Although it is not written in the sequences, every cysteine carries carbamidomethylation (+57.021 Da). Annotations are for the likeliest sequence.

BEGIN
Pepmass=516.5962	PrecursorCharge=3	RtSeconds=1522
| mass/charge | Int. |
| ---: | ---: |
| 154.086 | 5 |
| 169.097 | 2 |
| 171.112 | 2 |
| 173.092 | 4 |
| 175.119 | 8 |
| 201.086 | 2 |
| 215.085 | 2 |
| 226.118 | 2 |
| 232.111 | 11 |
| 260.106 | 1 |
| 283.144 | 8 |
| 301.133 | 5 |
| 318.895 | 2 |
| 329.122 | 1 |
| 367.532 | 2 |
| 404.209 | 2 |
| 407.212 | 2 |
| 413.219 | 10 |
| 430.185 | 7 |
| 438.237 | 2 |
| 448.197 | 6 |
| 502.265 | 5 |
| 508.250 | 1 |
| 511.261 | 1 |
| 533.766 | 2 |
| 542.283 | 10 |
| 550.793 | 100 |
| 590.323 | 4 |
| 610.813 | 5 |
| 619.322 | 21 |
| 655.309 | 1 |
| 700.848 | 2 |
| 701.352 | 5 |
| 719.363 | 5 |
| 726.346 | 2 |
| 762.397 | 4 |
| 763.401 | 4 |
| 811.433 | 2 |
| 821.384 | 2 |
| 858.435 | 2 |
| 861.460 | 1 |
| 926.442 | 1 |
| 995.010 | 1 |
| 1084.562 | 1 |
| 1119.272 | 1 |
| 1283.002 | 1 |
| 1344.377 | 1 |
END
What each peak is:
- y1 +R, 175.12
- y6, 590.32
- y7 +E, 719.36
- y8++ +R, 438.24
- y9++ +Q, 502.27
- y10++ +P, 550.79
- y10+++, 367.53
- y11++ +H, 619.32
- y11+++, 413.22
- y12++ +Y, 700.85
- b3 +FYH, 448.20
- y7-H2O, 701.35
- y8-NH3, 858.44
- y10-NH3++, 542.28
- y11-NH3++, 610.81
- b3-H2O, 430.19
- a2, 283.14
- int PQ, 226.12
- int PQRE, 511.26
Candidate: FYHPQREGGTLSR - 99%
Modifications: none; Elemental formula: C68H102N22O20; Precursor error: +1.7 ppm; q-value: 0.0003; Stretches of unproven order: G8-S12

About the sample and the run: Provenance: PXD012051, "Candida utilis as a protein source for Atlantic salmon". Sample organism: Salmo salar. Conditions of this sample: material: blood plasma. Peptides were generated by digestion with trypsin. Instrument: Q Exactive.